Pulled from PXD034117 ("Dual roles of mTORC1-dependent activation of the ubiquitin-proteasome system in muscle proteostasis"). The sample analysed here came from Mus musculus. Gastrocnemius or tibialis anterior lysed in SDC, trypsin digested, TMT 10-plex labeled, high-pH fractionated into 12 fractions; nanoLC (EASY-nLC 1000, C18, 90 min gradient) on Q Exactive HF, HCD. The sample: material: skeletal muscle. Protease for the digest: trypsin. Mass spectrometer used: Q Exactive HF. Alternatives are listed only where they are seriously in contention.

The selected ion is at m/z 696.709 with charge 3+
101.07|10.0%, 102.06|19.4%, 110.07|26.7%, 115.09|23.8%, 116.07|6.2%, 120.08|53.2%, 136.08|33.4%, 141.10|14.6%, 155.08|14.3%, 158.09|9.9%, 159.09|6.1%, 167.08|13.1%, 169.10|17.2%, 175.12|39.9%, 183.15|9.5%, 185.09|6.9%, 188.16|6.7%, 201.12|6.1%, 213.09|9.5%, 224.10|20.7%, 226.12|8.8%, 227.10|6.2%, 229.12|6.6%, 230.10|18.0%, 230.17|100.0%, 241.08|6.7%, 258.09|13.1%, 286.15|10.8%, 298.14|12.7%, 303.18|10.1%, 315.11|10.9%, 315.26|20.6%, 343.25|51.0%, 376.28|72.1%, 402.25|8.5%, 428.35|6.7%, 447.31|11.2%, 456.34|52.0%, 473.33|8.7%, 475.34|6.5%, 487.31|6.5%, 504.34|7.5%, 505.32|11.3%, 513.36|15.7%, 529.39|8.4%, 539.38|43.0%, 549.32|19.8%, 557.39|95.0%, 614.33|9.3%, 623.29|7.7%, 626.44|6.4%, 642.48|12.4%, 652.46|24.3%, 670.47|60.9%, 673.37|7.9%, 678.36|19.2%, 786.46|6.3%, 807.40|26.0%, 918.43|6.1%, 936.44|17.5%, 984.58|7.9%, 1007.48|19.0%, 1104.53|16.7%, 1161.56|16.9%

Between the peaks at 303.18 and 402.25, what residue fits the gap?
The residue matching the gap of 99.07 is valine (V), residue mass 99.07.

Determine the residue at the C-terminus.
R = arginine.

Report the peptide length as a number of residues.
16 residues.

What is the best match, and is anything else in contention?
(+229.16)-LLTLPC(+57.02)GPAEEEFVQR
Match confidence: 0.99

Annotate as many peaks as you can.
m/z 101.07: imm. Q
m/z 102.06: imm. E
m/z 120.08: imm. F
m/z 141.10: int PA-CO
m/z 155.08: int GP
m/z 158.09: y_1-NH3
m/z 169.10: int PA
m/z 175.12: y_1
m/z 226.12: int GPA
m/z 230.10: int PC(+57.02)-CO
m/z 230.17: whole tag
m/z 258.09: int PC(+57.02)
m/z 286.15: y_2-NH3
m/z 298.14: int PAE
m/z 303.18: y_2
m/z 315.11: int PC(+57.02)G
m/z 315.26: a_1
m/z 343.25: b_1
m/z 402.25: y_3
m/z 428.35: a_2
m/z 456.34: b_2
m/z 529.39: a_3
m/z 539.38: b_3-H2O
m/z 549.32: y_4
m/z 557.39: b_3
m/z 642.48: a_4
m/z 652.46: b_4-H2O
m/z 670.47: b_4
m/z 678.36: y_5
m/z 807.40: y_6
m/z 918.43: y_7-H2O
m/z 936.44: y_7
m/z 984.58: b_7
m/z 1007.48: y_8
m/z 1104.53: y_9
m/z 1161.56: y_10

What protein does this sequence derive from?
Small ribosomal subunit protein uS9m (Mrps9, Q9D7N3), residues 222 to 237.

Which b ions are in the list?
b1, b2, b3, b4 and b7.

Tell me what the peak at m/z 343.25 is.
The peak at m/z 343.25 is b_1: the first residue (L), charge 1+.